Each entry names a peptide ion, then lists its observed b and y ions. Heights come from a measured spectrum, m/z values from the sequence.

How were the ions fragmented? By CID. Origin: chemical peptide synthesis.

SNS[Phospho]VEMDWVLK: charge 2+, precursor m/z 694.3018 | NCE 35
1241.491, 10 b10 | 1186.521, 22 y9 | 1128.407, 9 b9 | 1029.338, 6 b8 | 1019.523, 13 y8 |
920.455, 100 y7 | 843.259, 13 b7 | 791.412, 57 y6 | 728.232, 3 b6 | 660.372, 45 y5 |
650.786, 19 y10++ | 597.192, 22 b5 | 593.764, 8 y9++ | 545.345, 85 y4 | 510.265, 8 y8++ |
468.149, 4 b4 | 460.731, 2 y7++ | 396.210, 1 y6++ | 369.081, 7 b3 | 359.265, 15 y3 |
330.689, 1 y5++ | 260.197, 8 y2 | 202.082, 5 b2

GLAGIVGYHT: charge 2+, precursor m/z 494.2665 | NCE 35
868.468, 5 b9 | 817.420, 16 y8 | 746.383, 16 y7 | 576.278, 74 y5 | 568.345, 5 b7 |
511.324, 32 b6 | 477.209, 100 y4 | 434.737, 26 b9++ | 420.188, 11 y3 | 412.255, 53 b5 |
409.214, 21 y8++ | 242.150, 5 b3 | 171.113, 5 b2

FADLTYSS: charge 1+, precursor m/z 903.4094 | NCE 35
798.367, 100 b7 | 756.341, 1 y7 | 711.335, 46 b6 | 685.304, 11 y6 | 570.277, 14 y5 |
548.271, 15 b5 | 457.193, 4 y4 | 447.224, 3 b4 | 334.140, 4 b3